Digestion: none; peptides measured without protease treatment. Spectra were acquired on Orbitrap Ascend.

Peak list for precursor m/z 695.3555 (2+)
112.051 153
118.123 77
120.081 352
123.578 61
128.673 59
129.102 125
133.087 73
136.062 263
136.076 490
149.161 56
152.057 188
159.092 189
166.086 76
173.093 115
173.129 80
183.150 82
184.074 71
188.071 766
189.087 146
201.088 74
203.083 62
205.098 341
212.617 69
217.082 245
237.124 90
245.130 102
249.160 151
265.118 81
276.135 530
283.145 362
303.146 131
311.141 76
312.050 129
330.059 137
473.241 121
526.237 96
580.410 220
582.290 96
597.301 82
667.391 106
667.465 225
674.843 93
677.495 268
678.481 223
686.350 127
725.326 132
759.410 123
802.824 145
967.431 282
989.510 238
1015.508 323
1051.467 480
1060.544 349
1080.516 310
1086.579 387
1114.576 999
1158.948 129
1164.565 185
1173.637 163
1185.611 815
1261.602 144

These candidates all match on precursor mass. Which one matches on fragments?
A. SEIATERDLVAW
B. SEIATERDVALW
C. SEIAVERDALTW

The answer is A, SEIATERDLVAW. How many b and y ions match? 10 for A, 7 for B and 6 for C.

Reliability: very strong, 99%
Fragment annotation: imm(W) = 159.092 | a2 = 189.087 | y1 = 205.098 | b2 = 217.082 | y2 = 276.135 | prec-18(2+) = 686.350 | y6 = 759.410 | y8 = 989.510 | b9 = 1015.508 | y9 = 1060.544 | a10 = 1086.579 | b10 = 1114.576 | y10 = 1173.637 | b11 = 1185.611